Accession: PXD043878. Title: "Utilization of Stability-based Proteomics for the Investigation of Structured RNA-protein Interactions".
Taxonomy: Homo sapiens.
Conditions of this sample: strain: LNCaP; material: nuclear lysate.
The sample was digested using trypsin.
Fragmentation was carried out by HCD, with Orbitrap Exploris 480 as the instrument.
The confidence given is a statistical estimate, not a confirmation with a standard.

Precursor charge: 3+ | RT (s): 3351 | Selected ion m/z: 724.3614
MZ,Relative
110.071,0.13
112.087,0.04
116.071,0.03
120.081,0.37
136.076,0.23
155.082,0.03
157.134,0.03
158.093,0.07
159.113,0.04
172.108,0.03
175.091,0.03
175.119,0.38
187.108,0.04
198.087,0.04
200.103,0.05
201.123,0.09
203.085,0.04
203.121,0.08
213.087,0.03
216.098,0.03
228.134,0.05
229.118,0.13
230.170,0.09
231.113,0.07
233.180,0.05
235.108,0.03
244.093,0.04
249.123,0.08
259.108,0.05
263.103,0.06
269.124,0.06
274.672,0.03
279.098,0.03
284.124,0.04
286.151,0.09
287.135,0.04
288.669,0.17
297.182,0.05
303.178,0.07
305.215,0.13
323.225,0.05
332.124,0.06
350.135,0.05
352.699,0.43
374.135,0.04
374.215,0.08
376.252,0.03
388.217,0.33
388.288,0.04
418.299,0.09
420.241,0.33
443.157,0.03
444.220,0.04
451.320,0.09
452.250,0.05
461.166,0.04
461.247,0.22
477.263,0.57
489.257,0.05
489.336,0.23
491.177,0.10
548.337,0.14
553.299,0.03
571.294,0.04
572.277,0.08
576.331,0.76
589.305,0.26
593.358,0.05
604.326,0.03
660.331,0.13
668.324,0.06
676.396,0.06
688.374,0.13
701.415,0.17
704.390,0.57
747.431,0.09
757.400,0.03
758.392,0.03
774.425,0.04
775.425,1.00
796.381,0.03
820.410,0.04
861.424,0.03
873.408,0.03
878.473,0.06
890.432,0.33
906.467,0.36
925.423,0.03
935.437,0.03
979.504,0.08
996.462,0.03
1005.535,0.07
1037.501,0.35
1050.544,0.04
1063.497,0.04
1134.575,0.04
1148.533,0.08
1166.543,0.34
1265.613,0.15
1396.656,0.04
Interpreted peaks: 175.12 = y1 +R, 303.18 = y2 +Q, 374.22 = y3 +A, 461.25 = y4 +S, 589.31 = y5 +Q, 688.37 = y6 +V, 890.43 = y8 +DS, 1037.50 = y9 +F, 1166.54 = y10 +E, 1265.61 = y11 +V, 420.24 = b1 +[TMTpro]-N[Deamidated], 477.26 = b2 +G, 576.33 = b3 +V, 704.39 = b4 +Q, 775.43 = b5 +A, 906.47 = b6 +M, 1005.54 = b7 +V, 1134.58 = b8 +E, 158.09 = y1-NH3, 286.15 = y2-NH3, 444.22 = y4-NH3, 571.29 = y5-H2O, 572.28 = y5-NH3, 757.40 = y7-H2O, 873.41 = y8-NH3, 1148.53 = y10-H2O, 548.34 = a3, 676.40 = a4, 747.43 = a5, 878.47 = a6, 159.11 = SV-CO internal, 172.11 = QA-CO internal, 175.09 = AM-CO internal, 187.11 = SV internal, 198.09 = QS-H2O internal, 200.10 = QA internal, 201.12 = VE-CO internal, 203.09 = AM internal, 216.10 = QS internal, 228.13 = VQ internal, 229.12 = VE internal, 235.11 = FD-CO internal, 263.10 = FD internal, 269.12 = QSA-H2O internal, 287.14 = QSA internal, 332.12 = FDS-H2O internal, 350.14 = FDS internal, 112.09 = imm. R-NH3, 120.08 = imm. F, 305.22 = tag ion
Possible sequences:
1) [TMTpro]-N[Deamidated]GVQAMVEFDSVQSAQR [very high]
Mods: a TMTpro tag on the N-terminus and deamidation on N1
Formula: C85[13C]7H148N24[15N]2O32S
Monoisotopic mass: 2170.0649 Da
Explained intensity: 68%
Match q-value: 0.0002
Source protein: Heterogeneous nuclear ribonucleoprotein L (HNRNPL, P14866)
Residues: 230-246
Neutral mass: 2170.062 Da
Order not shown by the fragments: D10-S11